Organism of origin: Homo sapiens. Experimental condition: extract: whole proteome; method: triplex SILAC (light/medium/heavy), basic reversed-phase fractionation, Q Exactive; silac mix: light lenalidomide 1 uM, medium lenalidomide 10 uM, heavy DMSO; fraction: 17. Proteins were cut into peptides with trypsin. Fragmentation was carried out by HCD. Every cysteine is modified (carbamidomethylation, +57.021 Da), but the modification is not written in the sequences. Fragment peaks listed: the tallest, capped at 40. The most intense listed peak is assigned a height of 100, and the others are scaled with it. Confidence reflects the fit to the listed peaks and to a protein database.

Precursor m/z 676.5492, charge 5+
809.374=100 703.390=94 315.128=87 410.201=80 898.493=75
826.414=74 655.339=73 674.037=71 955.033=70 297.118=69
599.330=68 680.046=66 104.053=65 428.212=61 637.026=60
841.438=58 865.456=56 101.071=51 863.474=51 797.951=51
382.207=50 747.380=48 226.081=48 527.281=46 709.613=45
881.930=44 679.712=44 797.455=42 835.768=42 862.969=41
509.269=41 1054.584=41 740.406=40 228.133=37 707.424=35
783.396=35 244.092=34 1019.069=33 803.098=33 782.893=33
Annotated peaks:
101.071 → immonium Q
104.053 → immonium M
226.081 → b2-H2O
228.133 → VQ internal
244.092 → b2
297.118 → b3-H2O
315.128 → b3
410.201 → b4-H2O
428.212 → b4
509.269 → b5-H2O
527.281 → b5
599.330 → y16(3+)
637.026 → y17(3+)
655.339 → b6
679.712 → y18(3+)
680.046 → y18(3+)+i
703.390 → y19(3+)
707.424 → y6
797.455 → y14(2+)
797.951 → y14(2+)+i
803.098 → y22(3+)
841.438 → y23(3+)
862.969 → y15(2+)
863.474 → y15(2+)+i
898.493 → y16(2+)
955.033 → y17(2+)
1019.069 → y18(2+)
1054.584 → y19(2+)
Sequences that fit: {"ENALVQMADGNQAQLAMSHLNGHKLHGKPIR": "high, 90%"}
Mods: none | Chemical formula: C143H236N48O43S2 | Theoretical neutral mass: 3377.7197 Da | Intensity explained: 71% | Cleavages seen: 14 of 30 | Protein match: Polypyrimidine tract-binding protein 1 (PTBP1, P26599) | Precursor neutral mass: 3377.710 Da | Residues whose order the peaks leave open: E1-N2, M7-A8, G10-Q12, S18-L25, H26-R31